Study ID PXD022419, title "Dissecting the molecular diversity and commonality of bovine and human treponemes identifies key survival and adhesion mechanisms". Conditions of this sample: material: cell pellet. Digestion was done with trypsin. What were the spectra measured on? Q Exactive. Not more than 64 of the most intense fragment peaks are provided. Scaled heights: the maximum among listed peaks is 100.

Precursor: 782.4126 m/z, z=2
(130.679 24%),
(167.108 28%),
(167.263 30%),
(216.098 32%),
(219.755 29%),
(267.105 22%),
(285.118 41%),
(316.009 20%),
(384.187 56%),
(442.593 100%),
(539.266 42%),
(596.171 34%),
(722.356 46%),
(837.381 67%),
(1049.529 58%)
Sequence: NTSVIVIDAGGTNFR
Estimated probability: 90%
Precursor mass error: +3.4 ppm | Cleavages seen: 4 of 14 | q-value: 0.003
Annotation:
722.356: y7
837.381: y8
1049.529: y10
216.098: b2
285.118: b3-H2O
384.187: b4-H2O